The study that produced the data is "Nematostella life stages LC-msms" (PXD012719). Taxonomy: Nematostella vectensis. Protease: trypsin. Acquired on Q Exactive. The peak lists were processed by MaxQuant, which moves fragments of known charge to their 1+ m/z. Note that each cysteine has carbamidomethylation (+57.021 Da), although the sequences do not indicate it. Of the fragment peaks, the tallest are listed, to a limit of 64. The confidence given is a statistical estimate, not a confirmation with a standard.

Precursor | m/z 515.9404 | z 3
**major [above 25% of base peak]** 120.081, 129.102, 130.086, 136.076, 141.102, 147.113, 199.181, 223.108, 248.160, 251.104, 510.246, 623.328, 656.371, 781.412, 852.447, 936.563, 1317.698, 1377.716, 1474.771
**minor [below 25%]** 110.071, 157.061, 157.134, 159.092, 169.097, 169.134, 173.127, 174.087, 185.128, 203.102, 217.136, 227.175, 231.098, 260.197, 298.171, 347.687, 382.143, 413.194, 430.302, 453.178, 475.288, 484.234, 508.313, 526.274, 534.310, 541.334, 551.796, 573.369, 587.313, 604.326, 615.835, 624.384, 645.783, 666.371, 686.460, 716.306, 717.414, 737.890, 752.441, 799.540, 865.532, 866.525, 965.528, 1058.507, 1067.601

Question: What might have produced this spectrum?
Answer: APGFAHLAGTDFITK
Probability: 99%
Other contenders: none

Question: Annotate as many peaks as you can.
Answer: y14 at 1474.771, int. PGFAH at 510.246, y13 at 1377.716, y8 at 852.447, y1 at 147.113, y1-H2O at 129.102, immonium F at 120.081, y7 at 781.412, y1-NH3 at 130.086, y2 at 248.160, a2 at 141.102, int. PGFAHL at 623.328, y9 at 965.528, immonium H at 110.071, y14^2+ at 737.890, b2 at 169.097, b7^2+ at 347.687, y10^2+ at 551.796, int. GFAH at 413.194, y4 at 508.313, y11^2+ at 587.313

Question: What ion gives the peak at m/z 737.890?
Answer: You are looking at y14^2+ at m/z 737.890, which corresponds to the last 14 residues (PGFAHLAGTDFITK), charge 2+.